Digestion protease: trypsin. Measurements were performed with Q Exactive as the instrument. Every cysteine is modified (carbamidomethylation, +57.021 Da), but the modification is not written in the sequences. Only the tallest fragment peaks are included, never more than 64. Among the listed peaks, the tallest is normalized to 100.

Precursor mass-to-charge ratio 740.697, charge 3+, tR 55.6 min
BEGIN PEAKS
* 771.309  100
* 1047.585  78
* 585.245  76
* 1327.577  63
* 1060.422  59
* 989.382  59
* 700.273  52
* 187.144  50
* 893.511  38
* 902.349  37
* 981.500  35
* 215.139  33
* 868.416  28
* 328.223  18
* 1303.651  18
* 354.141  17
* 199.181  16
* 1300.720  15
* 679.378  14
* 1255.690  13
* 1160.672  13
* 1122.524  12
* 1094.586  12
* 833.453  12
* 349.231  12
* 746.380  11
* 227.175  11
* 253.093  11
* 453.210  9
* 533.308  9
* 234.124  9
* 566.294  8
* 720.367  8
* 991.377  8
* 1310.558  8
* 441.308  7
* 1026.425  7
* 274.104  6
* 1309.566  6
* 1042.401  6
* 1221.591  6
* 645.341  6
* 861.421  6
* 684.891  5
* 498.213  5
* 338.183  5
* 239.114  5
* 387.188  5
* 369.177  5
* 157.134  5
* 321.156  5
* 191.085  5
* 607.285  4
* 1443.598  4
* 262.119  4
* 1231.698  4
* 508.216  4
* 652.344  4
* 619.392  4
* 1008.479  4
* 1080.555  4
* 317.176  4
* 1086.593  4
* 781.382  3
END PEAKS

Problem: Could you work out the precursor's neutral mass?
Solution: Computed: 2219.069 Da. Method: (m/z − 1.00728) × 3.

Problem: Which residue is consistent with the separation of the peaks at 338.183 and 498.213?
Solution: The residue mass of cysteine (C) with carbamidomethylation is 160.031, which matches the gap of 160.030.

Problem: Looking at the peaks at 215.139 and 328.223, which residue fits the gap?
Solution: Between the peaks lies a gap of 113.084, matching leucine or isoleucine (L/I), for which the residue mass is 113.084.

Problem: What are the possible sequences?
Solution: TLLIVTHDPGIASMADSCYR - firm, 99%

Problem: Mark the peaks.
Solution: 338.183 y2; 498.213 y3; 585.245 y4; 700.273 y5; 771.309 y6; 902.349 y7; 989.382 y8; 1060.422 y9; 1327.577 y12; 215.139 b2; 328.223 b3; 441.308 b4; 893.511 b8; 1047.585 b10; 1160.672 b11; 1231.698 b12; 321.156 y2-NH3; 1042.401 y9-H2O; 1309.566 y12-H2O; 1310.558 y12-NH3; 1300.720 b13-H2O; 187.144 a2; 199.181 internal-LL-CO; 227.175 internal-LL; 239.114 internal-TH; 253.093 internal-HD; 274.104 internal-ADS; 354.141 internal-THD; 453.210 internal-VTHD
Probable second peptide in the scan: VSYYDADGKVNFDTPEMLR (3+, m/z 740.68): 645.341 y5; 1008.479 y8; 1122.524 y9; 1221.591 y10